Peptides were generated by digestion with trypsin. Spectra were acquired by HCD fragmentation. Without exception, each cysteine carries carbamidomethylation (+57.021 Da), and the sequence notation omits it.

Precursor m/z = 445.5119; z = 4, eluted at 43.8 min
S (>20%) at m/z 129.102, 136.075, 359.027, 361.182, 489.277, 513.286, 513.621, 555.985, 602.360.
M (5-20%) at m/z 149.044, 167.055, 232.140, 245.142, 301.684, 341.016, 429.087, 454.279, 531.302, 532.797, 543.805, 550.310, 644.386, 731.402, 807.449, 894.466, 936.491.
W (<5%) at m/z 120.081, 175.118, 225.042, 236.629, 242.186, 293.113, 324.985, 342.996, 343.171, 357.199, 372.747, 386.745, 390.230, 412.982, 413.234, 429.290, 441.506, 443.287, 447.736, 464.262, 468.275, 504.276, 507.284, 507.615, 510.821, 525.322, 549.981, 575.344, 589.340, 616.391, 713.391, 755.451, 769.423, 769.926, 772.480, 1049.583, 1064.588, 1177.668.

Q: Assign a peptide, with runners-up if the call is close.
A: LKFRLNLYELKEGR - 99%

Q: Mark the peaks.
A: 175.118 is y1 +R, 232.140 is y2 +G, 361.182 is y3 +E, 489.277 is y4 +K, 245.142 is y4++, 602.360 is y5 +L, 301.684 is y5++, 731.402 is y6 +E, 894.466 is y7 +Y, 447.736 is y7++, 504.276 is y8++ +L, 464.262 is y11+++ +RLN, 769.423 is y12++ +F, 513.286 is y12+++, 555.985 is y13+++ +K, 242.186 is b2 +LK, 772.480 is b6, 386.745 is b6++, 443.287 is b7++ +L, 1177.668 is b9 +YE, 589.340 is b9++, 343.171 is y3-H2O, 236.629 is y4-NH3++, 713.391 is y6-H2O, 357.199 is y6-H2O++, 755.451 is b6-NH3, 293.113 is int(YE), 531.302 is int(FRLN), 120.081 is imm(F), 136.075 is imm(Y), 513.621 is y12+++ isotope, 769.926 is y12++ isotope